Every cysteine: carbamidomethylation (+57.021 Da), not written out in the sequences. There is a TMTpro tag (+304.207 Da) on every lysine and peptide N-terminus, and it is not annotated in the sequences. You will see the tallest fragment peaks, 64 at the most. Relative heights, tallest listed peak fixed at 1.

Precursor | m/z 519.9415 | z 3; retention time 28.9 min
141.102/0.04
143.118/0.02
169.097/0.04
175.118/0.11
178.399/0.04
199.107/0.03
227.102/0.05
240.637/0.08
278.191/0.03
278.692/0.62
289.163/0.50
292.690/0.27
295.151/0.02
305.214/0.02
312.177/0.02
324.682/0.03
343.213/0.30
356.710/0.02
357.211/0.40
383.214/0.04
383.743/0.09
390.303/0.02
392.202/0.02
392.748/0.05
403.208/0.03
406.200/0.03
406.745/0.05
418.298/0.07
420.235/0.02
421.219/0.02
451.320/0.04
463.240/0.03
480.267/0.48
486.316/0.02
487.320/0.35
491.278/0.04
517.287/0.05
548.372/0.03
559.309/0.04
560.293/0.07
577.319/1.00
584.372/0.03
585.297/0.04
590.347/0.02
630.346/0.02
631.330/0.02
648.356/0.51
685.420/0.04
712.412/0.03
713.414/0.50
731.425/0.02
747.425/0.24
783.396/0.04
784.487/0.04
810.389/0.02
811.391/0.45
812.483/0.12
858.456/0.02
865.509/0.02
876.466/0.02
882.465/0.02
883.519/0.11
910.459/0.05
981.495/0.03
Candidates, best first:
#1 LS(+79.97)PEVAPPAHR, probability 99%
PTMs: phosphorylation on S2
Chemical formula: C60[13C]7H110N17[15N]2O21P
Calculated mass: 1556.8037 Da
Precursor mass error: -0.6 ppm
Explained intensity: 69%
Backbone bonds with an ion: 10 of 10
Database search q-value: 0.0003
From protein: Smad nuclear-interacting protein 1 (SNIP1, Q8TAD8)
Location: 34-44
Protein's organism: Homo sapiens
Measured neutral mass: 1556.803 Da
Labelled peaks: 141.102 is int. AP-CO, 169.097 is int. AP, 175.118 is y1, 199.107 is int. PE-CO, 227.102 is int. PE, 240.637 is y4 2+, 289.163 is y5 2+, 295.151 is y2-NH3, 305.214 is cleaved tag, 312.177 is y2, 324.682 is y6 2+, 383.214 is y3, 390.303 is a1, 403.208 is int. PPAH, 418.298 is b1, 463.240 is y4-NH3, 480.267 is y4, 487.320 is b2-H3PO4, 560.293 is y5-NH3, 577.319 is y5, 584.372 is b3-H3PO4, 585.297 is b2, 631.330 is y6-NH3, 648.356 is y6, 713.414 is b4-H3PO4, 747.425 is y7, 783.396 is a4, 811.391 is b4, 812.483 is b5-H3PO4, 858.456 is y8-H2O, 876.466 is y8, 882.465 is a5, 883.519 is b6-H3PO4, 910.459 is b5, 981.495 is b6

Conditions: The sample analysed here came from Homo sapiens. Experimental condition: extract: phosphopeptide enrichment (Fe-NTA). Peptides were produced with trypsin as the protease. Fragmentation: HCD; instrument: Orbitrap Fusion Lumos.